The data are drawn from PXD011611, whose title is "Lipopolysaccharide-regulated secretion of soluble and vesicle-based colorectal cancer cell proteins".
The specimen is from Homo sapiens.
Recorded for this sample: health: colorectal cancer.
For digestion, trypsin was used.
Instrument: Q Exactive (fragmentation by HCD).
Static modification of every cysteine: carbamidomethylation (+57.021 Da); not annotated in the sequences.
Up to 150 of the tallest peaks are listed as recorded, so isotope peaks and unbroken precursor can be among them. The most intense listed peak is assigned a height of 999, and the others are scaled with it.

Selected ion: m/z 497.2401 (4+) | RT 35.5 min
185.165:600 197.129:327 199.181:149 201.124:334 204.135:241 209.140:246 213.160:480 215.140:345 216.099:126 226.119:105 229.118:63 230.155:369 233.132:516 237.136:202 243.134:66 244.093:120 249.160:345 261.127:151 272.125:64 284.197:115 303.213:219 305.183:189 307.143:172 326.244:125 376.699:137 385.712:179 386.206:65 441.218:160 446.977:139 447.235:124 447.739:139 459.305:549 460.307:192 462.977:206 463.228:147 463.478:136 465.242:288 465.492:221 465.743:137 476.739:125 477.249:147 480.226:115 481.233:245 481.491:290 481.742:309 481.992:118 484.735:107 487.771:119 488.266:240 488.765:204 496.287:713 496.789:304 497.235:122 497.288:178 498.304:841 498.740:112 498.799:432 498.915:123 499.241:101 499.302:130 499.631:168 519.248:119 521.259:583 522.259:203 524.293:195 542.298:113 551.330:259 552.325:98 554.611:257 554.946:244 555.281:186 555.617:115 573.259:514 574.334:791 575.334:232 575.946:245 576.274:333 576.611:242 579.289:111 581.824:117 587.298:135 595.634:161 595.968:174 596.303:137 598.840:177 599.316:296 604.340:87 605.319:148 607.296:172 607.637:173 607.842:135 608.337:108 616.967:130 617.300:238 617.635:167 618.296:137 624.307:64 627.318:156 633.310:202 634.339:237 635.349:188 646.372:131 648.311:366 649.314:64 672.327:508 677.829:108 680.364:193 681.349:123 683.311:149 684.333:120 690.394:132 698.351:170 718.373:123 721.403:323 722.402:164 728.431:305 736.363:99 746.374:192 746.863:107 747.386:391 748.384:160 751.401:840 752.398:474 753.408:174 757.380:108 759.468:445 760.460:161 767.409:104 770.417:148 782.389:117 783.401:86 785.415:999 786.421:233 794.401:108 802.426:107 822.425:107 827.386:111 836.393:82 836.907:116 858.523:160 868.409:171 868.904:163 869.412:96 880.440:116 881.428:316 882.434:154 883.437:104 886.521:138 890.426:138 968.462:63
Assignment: M[+15.9949]LGNGRLEAM[+15.9949]CFDGVKR (0.90)
Modified residues: oxidation on M1 and oxidation on M10; Molecular formula: C81H136N26O26S3; Calculated monoisotopic mass: 1984.9281 Da; Precursor error: +1.6 ppm; Cleavages seen: 6 of 16; Organism: Homo sapiens; Measured neutral mass: 1984.931 Da; Residues whose order the peaks leave open: M1-L2, G3-M10, G14-V15, K16-R17
Matched peaks: y2 +KR = 303.213, y4 +GV = 459.305, y4++ = 230.155, y5 +D = 574.334, y6 +F = 721.403, y7 +C = 881.428, y7++ = 441.218, y15+++ = 575.946, b2 +M[+15.9949]L = 261.127, b2-CH4SO = 197.129, a2 = 233.132, p++++ = 497.235, y4 isotope = 460.307, y5 isotope = 575.334, y6 isotope = 722.402, y7 isotope = 882.434, y7 2nd isotope = 883.437